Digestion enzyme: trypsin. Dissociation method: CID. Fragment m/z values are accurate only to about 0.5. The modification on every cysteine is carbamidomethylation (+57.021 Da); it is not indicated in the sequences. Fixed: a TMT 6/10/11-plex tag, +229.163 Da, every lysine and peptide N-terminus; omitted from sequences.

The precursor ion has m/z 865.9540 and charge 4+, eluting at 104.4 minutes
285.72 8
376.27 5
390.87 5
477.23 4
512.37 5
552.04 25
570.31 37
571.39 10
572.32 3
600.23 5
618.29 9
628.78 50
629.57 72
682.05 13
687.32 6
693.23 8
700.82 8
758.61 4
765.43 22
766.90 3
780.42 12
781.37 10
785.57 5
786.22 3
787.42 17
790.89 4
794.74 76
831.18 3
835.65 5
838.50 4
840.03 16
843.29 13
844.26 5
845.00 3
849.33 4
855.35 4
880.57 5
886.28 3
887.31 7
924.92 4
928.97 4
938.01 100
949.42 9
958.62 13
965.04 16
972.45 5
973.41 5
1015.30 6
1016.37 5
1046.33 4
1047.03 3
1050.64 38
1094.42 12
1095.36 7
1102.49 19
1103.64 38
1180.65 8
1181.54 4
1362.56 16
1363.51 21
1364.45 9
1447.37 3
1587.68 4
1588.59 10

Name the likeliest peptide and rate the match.
1) GPQPNYESPYPGAPTFGSQPGPPQPLPPK	confident, 99%

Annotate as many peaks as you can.
- y3++, 285.72
- y1, 376.27
- y5++, 390.87
- b3, 512.37
- y8++ or b8++, 552.04
- y3, 570.31
- y3 iso1, 571.39
- y10++, 628.78
- b10++, 682.05
- y13++, 765.43
- y5, 780.42
- y14++, 838.50
- b14++, 843.29
- b6, 886.28
- y16++, 938.01
- y17++, 973.41
- b7, 1015.30
- b7 iso1, 1016.37
- b19-H2O++ or b19-NH3++, 1094.42
- b8, 1102.49
- b10, 1362.56
- b13, 1587.68

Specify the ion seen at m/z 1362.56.
m/z 1362.56 is due to b10, that is, the first 10 residues (GPQPNYESPY), charge 1+.

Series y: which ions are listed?
y1, y3, y5, y10, y13, y14, y16 and y17.